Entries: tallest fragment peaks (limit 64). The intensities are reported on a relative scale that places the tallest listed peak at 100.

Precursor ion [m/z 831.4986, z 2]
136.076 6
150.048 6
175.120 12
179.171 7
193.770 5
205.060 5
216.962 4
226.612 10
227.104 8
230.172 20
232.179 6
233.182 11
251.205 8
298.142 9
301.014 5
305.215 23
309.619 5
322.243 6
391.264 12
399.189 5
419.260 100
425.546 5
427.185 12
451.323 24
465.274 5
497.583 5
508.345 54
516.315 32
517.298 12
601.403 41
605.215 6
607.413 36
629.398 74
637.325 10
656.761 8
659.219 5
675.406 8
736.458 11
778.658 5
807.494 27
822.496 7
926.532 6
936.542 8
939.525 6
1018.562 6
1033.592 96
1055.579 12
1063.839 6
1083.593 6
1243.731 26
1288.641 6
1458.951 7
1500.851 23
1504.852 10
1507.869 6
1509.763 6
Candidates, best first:
1. (+304.21)-NPLPEAEVGK(+304.21) (very strong, 99%)
Molecular formula: C62[13C]14H126N14[15N]4O22
Intensity explained: 72%
Cleavages seen: 9 of 9
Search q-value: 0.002
Protein: Splicing factor, suppressor of white-apricot homolog (Sfswap, Q3USH5)
Position in protein: 693-702
Species: Mus musculus
Neutral mass: 1660.983 Da
Peak annotations: 227.104 [int(PE)] | 298.142 [int(PEA)] | 305.215 [intact tag] | 391.264 [a1+] | 419.260 [b1+] | 427.185 [int(PEAE)] | 451.323 [y1+] | 508.345 [y2+] | 516.315 [b2+] | 517.298 [y7++] | 601.403 [a3+] | 607.413 [y3+] | 629.398 [b3+] | 637.325 [int(PLPEAE)] | 736.458 [y4+] | 807.494 [y5+] | 822.496 [prec-H2O++] | 926.532 [b6+] | 936.542 [y6+] | 1033.592 [y7+] | 1055.579 [b7+] | 1243.731 [y9+]

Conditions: The sample was prepared from Mus musculus. The sample: run type: fraction series; material: cerebellum; fraction: 64. Peptides were produced with trypsin as the protease. Acquisition details: instrument Orbitrap Exploris 480, fragmentation HCD.